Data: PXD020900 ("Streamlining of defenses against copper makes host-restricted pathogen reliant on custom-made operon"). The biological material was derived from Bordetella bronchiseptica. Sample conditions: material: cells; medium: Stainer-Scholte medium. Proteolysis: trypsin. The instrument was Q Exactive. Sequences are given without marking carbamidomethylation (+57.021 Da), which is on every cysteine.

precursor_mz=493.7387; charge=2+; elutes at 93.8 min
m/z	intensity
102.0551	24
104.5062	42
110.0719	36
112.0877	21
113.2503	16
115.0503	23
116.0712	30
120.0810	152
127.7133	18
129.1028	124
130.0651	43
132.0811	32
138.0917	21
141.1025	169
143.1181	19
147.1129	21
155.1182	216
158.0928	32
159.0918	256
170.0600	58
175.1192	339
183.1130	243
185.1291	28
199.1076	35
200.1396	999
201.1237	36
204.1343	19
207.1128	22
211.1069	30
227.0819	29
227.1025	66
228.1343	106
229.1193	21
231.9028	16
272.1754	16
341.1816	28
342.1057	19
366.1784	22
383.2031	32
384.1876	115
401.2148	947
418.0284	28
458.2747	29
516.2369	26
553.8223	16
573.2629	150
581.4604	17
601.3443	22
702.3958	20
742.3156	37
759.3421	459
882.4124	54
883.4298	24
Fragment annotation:
* 175.1192 = y1
* 401.2148 = y3
* 516.2369 = y4
* 573.2629 = y5
* 759.3421 = y6
* 228.1343 = b2
* 158.0928 = y1-NH3
* 383.2031 = y3-H2O
* 384.1876 = y3-NH3
* 742.3156 = y6-NH3
* 211.1069 = b2-NH3
* 200.1396 = a2
* 199.1076 = internal-PE-CO
* 227.1025 = internal-PE
* 102.0551 = E immonium
* 112.0877 = R-NH3 immonium
* 159.0918 = W immonium
Proposed sequence: NIWGDPER
Certainty: 99%
Molecular formula: C43H63N13O14; Calculated monoisotopic mass: 985.4617 Da; Explained intensity: 68%; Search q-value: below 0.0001; From protein: Acetyl-coenzyme A synthetase (acs, A0ABR4RKC6); Taxon: Bordetella bronchiseptica; Observed mass: 985.463 Da